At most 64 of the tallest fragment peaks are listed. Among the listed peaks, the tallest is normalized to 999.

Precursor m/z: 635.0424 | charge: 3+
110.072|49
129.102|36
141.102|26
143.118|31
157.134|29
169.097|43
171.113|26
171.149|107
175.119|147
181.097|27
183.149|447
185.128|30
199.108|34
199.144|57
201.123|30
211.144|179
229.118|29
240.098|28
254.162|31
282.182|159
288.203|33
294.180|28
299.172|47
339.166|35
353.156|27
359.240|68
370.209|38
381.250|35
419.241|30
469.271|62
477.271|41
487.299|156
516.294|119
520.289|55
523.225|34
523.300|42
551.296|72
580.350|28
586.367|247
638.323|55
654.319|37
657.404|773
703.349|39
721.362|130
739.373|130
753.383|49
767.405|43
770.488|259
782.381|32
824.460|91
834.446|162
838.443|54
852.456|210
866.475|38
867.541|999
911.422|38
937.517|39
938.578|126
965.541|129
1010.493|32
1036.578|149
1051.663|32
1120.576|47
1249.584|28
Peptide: VVSQHSTILAPIAVQAIR (high)
Modified residues: none; Chemical formula: C85H147N25O24; Calculated mass: 1902.1051 Da; Error: +0.2 ppm; Matched intensity: 83%; Protein match: T-complex protein 1 subunit delta (LOC118281587, A0A2H1V5C0); Observed mass: 1902.105 Da; Order not fixed by the main ion series: S3-H5
Fragment ions:
110.072|49 "H immonium"
129.102|36 "n/a"
141.102|26 "int AP-CO"
143.118|31 "int AV-CO"
157.134|29 "int LA-CO"
169.097|43 "int AP"
171.113|26 "int AV"
171.149|107 "a2+"
175.119|147 "y1+"
181.097|27 "n/a"
183.149|447 "int PI-CO"
185.128|30 "int LA"
199.108|34 "n/a"
199.144|57 "b2+"
201.123|30 "n/a"
211.144|179 "int PI"
229.118|29 "n/a"
240.098|28 "n/a"
254.162|31 "n/a"
282.182|159 "int LAP"
288.203|33 "y2+"
294.180|28 "n/a"
299.172|47 "int AVQ"
339.166|35 "n/a"
353.156|27 "int SQH"
359.240|68 "y3+"
370.209|38 "int AVQA"
381.250|35 "int PIAV"
419.241|30 "n/a"
469.271|62 "n/a"
477.271|41 "n/a"
487.299|156 "y4+"
516.294|119 "n/a"
520.289|55 "n/a"
523.225|34 "n/a"
523.300|42 "a5+"
551.296|72 "b5+"
580.350|28 "int PIAVQA"
586.367|247 "y5+"
638.323|55 "b6+"
654.319|37 "n/a"
657.404|773 "y6+"
703.349|39 "n/a"
721.362|130 "b7-H2O+"
739.373|130 "b7+"
753.383|49 "n/a"
767.405|43 "n/a"
770.488|259 "y7+"
782.381|32 "n/a"
824.460|91 "a8+"
834.446|162 "b8-H2O+"
838.443|54 "n/a"
852.456|210 "b8+"
866.475|38 "n/a"
867.541|999 "y8+"
911.422|38 "n/a"
937.517|39 "n/a"
938.578|126 "y9+"
965.541|129 "b9+"
1010.493|32 "n/a"
1036.578|149 "b10+"
1051.663|32 "y10+"
1120.576|47 "n/a"
1249.584|28 "n/a"

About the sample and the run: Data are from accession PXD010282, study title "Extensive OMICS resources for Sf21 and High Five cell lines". Species listed for the study: Spodoptera frugiperda and Trichoplusia ni. Conditions of this sample: strain: Sf21; material: cells; extract: tryptic peptides, high pH reversed-phase prefractionated; method: MaxQuant Andromeda peak list, HCD FTMS. Proteins were digested with trypsin. Note that fragments of known charge are reported as if singly charged.